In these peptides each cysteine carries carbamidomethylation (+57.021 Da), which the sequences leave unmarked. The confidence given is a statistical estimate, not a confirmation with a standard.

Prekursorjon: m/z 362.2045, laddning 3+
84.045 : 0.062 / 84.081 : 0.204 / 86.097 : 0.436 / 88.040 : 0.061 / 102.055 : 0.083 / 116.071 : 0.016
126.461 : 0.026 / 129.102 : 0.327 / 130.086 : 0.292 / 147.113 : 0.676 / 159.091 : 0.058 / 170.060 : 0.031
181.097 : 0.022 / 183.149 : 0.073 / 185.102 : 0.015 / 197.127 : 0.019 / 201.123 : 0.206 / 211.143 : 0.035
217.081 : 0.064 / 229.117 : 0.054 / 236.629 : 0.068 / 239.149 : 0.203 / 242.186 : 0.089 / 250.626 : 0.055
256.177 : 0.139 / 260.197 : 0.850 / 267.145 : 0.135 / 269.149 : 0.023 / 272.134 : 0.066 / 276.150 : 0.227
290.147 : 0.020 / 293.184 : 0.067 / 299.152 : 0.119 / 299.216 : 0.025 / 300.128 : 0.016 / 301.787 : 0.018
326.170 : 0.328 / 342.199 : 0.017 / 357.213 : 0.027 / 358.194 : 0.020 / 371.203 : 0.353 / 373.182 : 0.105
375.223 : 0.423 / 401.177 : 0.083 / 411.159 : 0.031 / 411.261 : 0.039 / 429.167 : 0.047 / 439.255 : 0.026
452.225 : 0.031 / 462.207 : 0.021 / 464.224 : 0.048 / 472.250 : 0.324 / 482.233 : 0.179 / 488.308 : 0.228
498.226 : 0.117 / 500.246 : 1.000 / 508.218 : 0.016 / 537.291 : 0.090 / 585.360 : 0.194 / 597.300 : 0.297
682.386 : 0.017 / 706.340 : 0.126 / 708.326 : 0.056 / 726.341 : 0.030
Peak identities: 147.113 -> y1, 260.197 -> y2, 375.223 -> y3, 488.308 -> y4, 585.360 -> y5, 293.184 -> y5++, 256.177 -> b2, 371.203 -> b3, 500.246 -> b4, 250.626 -> b4++, 597.300 -> b5, 299.152 -> b5++, 129.102 -> y1-H2O, 130.086 -> y1-NH3, 242.186 -> y2-H2O, 357.213 -> y3-H2O, 358.194 -> y3-NH3, 239.149 -> b2-NH3, 482.233 -> b4-H2O, 290.147 -> b5-H2O++, 472.250 -> a4, 183.149 -> PL-CO internal, 201.123 -> LD-CO internal, 211.143 -> PL internal, 229.117 -> LD internal, 272.134 -> RD internal, 326.170 -> PLD internal, 401.177 -> RDE internal, 439.255 -> PLDI internal, 84.045 -> immonium E-H2O, 84.081 -> immonium K-NH3, 86.097 -> immonium L/I, 88.040 -> immonium D, 102.055 -> immonium E
Leading candidate: VRDEPLDIK (confidence 99%)
Modified residues: none
Formula: C47H81N13O16
Calculated monoisotopic mass: 1083.5924 Da
Error: -0.7 ppm
Bond coverage: 7 of 8
From protein: MAP kinase kinase kinase (SMACR_02801, A0A8S9A2N4)
Neutral mass: 1083.592 Da
Order not shown by the fragments: V1-R2

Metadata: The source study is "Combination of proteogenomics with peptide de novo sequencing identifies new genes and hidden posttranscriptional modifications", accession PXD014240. The sample material stems from Sordaria macrospora. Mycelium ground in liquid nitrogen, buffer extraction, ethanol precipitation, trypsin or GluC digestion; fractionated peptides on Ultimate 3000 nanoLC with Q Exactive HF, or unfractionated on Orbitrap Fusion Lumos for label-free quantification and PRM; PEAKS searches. Experimental condition: strain: R19027 (wild type); genotype: wild type; genome: PRJNA391581; material: mycelium; time: 7 days; medium: BMM liquid medium; method: trypsin digestion, pH 8. Digestion: trypsin.